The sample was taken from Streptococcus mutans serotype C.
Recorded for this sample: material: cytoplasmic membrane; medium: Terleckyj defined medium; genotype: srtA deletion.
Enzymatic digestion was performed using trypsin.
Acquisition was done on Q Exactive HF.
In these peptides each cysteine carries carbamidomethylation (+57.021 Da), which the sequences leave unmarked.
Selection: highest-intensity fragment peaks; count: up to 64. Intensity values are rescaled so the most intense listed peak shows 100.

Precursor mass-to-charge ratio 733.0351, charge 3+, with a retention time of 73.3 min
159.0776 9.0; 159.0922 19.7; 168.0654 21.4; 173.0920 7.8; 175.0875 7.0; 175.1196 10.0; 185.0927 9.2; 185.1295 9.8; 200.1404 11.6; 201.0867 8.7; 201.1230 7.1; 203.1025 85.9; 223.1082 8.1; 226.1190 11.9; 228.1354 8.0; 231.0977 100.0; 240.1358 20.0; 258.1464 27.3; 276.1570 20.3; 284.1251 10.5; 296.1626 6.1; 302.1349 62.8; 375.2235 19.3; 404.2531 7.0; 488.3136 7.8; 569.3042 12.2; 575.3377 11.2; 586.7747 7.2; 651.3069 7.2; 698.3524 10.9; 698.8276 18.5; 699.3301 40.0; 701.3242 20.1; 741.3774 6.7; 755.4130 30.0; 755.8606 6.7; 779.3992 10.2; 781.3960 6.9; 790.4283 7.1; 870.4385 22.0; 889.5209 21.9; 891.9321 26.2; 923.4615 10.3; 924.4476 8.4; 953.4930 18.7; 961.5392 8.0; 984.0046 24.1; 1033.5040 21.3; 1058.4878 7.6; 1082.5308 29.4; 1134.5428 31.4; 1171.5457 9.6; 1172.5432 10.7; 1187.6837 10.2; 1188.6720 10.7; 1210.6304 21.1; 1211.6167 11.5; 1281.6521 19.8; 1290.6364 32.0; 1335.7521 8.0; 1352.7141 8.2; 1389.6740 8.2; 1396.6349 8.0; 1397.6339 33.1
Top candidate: TEALTAEEAAKQ(deam)YTNSLVEK
Assignment confidence: 0.99
Modifications: deamidation on Q12
Bond coverage: 14 of 19
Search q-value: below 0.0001
From protein: Aldehyde-alcohol dehydrogenase (adhE, A0AAX1K2M4)
Residues: 7-26
Organism: Streptococcus mutans
Residues the ladder does not order: T1-E2, T5-E7, T14-N15, E19-K20
Fragment assignments: int. TA (173.0920), int. AL (185.1295), int. AK (200.1404), int. EA (201.0867), int. SL (201.1230), a2 (203.1025), b2 (231.0977), y2-H2O (258.1464), y2 (276.1570), b3-H2O (284.1251), b3 (302.1349), y3 (375.2235), y4 (488.3136), b6-H2O (569.3042), y5 (575.3377), y13²⁺ (741.3774), y7 (790.4283), y16²⁺ (891.9321), y8 (953.4930), y18²⁺ (984.0046), y9 (1082.5308), y10 (1210.6304), y11 (1281.6521), y12 (1352.7141), b13-H2O (1389.6740)